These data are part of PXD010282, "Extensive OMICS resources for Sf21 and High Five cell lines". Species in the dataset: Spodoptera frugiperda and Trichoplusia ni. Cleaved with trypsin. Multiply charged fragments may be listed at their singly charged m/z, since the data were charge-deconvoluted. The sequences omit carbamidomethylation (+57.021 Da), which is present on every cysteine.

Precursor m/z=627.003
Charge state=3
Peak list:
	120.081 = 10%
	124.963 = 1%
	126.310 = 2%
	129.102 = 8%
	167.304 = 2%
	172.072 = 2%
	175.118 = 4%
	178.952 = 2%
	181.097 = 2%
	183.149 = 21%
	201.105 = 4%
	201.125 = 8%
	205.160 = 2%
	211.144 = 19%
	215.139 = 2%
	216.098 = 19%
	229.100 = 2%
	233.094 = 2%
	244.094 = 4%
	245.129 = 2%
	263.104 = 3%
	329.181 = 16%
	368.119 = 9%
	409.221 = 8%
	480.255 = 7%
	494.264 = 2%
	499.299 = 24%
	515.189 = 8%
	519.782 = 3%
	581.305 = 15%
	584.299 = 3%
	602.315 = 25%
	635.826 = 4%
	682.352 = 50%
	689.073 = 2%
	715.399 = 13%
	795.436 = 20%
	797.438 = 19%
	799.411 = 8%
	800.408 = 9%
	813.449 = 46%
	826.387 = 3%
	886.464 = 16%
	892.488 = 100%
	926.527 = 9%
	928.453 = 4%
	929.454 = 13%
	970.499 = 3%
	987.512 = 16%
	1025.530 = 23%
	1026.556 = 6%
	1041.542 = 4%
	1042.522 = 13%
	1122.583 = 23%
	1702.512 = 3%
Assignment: KSGSELLGNTPLTTAFSR
P(correct): 99%
Other contenders: none close
Modifications: none
Formula: C81H135N23O28
Theoretical neutral mass: 1877.9847 Da
Explained intensity: 54%
Bond coverage: 10 of 17
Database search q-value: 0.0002
Taxon: Trichoplusia ni
Order not fixed by the main ion series: K1-L6, G8-N9, F16-S17
Annotation: 120.081 is imm(F), 172.072 is internal GN, 175.118 is y1, 183.149 is internal PL-CO, 211.144 is internal PL, 215.139 is internal LT, 216.098 is internal NT, 409.221 is y3, 480.255 is y4, 494.264 is b10++, 581.305 is y5, 584.299 is b6-H2O, 602.315 is b6, 682.352 is y6, 715.399 is b7, 795.436 is y7, 886.464 is b9, 892.488 is y8, 987.512 is b10